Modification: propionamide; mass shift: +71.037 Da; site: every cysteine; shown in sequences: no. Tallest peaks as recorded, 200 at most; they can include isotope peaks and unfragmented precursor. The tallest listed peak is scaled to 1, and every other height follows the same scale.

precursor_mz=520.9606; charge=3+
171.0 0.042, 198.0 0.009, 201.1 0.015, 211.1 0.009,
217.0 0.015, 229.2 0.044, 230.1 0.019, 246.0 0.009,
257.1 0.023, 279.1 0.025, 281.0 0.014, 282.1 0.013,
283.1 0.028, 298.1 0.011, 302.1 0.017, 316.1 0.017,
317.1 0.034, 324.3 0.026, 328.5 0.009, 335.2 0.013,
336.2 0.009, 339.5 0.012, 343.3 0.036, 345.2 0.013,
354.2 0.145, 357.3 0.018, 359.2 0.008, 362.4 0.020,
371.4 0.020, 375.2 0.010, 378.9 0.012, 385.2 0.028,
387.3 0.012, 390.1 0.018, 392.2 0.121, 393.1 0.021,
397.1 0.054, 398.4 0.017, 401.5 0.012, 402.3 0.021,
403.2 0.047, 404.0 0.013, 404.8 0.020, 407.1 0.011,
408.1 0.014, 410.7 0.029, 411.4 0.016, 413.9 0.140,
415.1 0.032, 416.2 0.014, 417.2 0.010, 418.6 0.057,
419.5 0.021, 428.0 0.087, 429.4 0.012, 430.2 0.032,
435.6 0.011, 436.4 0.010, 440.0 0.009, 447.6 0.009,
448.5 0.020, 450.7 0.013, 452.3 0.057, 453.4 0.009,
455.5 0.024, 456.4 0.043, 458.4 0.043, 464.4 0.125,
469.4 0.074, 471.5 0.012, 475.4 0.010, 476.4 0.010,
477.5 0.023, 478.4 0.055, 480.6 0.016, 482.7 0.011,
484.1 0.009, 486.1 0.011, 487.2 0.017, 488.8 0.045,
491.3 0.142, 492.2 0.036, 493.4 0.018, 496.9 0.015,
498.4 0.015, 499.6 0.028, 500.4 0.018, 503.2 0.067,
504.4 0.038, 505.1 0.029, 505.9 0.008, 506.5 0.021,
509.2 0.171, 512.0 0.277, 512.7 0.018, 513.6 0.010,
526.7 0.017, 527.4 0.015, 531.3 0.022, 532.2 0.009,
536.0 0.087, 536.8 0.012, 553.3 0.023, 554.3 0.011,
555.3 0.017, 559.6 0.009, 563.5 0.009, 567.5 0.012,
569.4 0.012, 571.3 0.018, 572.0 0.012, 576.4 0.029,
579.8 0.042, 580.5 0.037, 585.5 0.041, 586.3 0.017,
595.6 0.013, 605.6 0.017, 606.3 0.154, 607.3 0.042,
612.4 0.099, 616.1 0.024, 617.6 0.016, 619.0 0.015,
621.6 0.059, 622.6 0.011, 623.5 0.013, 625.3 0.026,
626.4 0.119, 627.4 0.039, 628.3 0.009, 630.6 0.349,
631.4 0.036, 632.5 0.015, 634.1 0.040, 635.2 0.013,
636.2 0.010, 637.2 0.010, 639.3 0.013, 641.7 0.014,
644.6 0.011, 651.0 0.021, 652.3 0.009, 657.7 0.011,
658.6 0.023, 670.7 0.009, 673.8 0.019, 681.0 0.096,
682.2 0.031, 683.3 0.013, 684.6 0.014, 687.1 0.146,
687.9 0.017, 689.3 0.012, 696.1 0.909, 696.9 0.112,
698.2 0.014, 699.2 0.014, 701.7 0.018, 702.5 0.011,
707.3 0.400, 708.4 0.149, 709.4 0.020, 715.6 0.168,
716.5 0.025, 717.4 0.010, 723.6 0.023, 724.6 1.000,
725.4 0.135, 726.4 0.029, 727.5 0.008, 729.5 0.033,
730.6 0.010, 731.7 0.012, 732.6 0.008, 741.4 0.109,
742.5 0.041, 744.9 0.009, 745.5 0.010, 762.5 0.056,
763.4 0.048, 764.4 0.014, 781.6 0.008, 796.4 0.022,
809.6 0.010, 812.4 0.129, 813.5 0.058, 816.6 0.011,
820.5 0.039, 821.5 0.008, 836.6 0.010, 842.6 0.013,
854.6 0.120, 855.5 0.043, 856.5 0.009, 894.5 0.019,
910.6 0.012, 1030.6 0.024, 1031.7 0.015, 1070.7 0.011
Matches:
  LGMTKPLITDVGSTK: 99%
PTMs: none
Theoretical neutral mass: 1559.8593 Da
Precursor error: +0.4 ppm
Share of listed intensity explained: 52%
Backbone bonds with an ion: 10 of 14
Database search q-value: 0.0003
Order taken from the database: P6-L7, G12-K15
Peak annotations: 317.1 [y3-H2O], 354.2 [y7(2+)], 385.2 [b4-H2O], 392.2 [y4], 393.1 [y4 isotope], 403.2 [b4], 404.0 [b4 isotope], 410.7 [y8(2+)], 428.0 [b8(2+)], 464.4 [y13(3+)], 478.4 [b9(2+)], 491.3 [y5], 492.2 [y5 isotope], 531.3 [b5], 532.2 [b5 isotope], 536.0 [b10(2+)], 606.3 [y6], 607.3 [y6 isotope], 630.6 [y12(2+)], 687.1 [y13-H2O(2+)], 696.1 [y13(2+)], 707.3 [y7], 708.4 [y7 isotope], 715.6 [y14-H2O(2+)], 724.6 [y14(2+)], 741.4 [b7], 742.5 [b7 isotope], 820.5 [y8], 821.5 [y8 isotope], 854.6 [b8], 855.5 [b8 isotope], 1030.6 [y10], 1031.7 [y10 isotope]

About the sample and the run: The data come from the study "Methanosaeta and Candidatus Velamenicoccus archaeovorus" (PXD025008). Recorded for this sample: run type: fraction series; organism: Methanosaeta and Candidatus Velamenicoccus archaeovorus (enrichment culture); material: cells; medium: methanogenic medium with limonene as carbon source; extract: 10 000 S pellet (10kS cells); fraction: gel slice 10. Protein cleavage by trypsin. The fragmentation method was CID, and the measurements were made on LTQ Orbitrap Velos. Expect fragment mass errors of up to 0.5 m/z.